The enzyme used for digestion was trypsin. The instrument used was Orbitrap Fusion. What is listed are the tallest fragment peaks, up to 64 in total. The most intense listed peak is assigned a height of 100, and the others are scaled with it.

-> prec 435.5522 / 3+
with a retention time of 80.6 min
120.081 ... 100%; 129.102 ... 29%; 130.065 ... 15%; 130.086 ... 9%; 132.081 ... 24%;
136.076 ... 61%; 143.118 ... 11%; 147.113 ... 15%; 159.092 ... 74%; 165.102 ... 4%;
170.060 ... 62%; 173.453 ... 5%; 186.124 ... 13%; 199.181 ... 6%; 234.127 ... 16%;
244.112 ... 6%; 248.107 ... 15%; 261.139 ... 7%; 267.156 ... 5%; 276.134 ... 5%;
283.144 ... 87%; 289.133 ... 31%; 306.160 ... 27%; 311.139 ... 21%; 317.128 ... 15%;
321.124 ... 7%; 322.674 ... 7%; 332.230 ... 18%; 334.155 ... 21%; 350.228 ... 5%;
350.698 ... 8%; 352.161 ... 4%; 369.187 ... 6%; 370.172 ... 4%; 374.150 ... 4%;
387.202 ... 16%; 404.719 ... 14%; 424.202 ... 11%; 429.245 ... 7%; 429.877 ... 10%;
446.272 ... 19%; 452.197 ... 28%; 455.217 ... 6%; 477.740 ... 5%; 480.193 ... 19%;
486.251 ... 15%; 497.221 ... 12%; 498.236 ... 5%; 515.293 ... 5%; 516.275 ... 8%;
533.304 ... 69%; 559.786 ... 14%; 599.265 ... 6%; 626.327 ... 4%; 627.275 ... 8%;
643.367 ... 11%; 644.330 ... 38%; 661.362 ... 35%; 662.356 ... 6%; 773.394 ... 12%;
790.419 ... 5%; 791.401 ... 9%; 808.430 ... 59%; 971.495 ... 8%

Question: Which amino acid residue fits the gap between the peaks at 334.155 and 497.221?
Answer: The spacing of 163.066 matches tyrosine (Y), whose residue mass is 163.063.

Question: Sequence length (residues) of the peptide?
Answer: Peptide length = 10 residues.

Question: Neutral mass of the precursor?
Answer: 1303.635 Da, from (m/z − 1.00728) × 3.

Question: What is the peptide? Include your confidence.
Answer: WFYFQSNGKK (near certain)

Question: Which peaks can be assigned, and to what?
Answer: 120.081: imm F, 129.102: y1-H2O, 130.086: y1-NH3, 136.076: imm Y, 147.113: y1, 159.092: imm W, 186.124: int GK, 267.156: y5++, 276.134: int FQ, 283.144: int FY-CO, 306.160: a2, 311.139: int FY, 322.674: y6-NH3++, 332.230: y3, 334.155: b2, 387.202: int SNGK, 404.719: y7++, 429.245: y4-NH3, 429.877: precursor-NH3+++, 446.272: y4, 477.740: y8-NH3++, 486.251: y8++, 497.221: b3, 515.293: y5-H2O, 516.275: y5-NH3, 533.304: y5, 559.786: y9++, 644.330: y6-NH3, 661.362: y6, 790.419: y7-H2O, 791.401: y7-NH3, 808.430: y7, 971.495: y8

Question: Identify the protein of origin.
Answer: Glucan-binding YG repeat protein (ABID13_002364, A0ABV2FXG7, Enterocloster citroniae), residues 218 to 227 (not unique: other genes encoding it, 2).

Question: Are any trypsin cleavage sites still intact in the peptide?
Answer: It contains 1, located after K9.

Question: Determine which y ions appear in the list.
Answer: y1, y3, y4, y5, y6, y7, y8 and y9.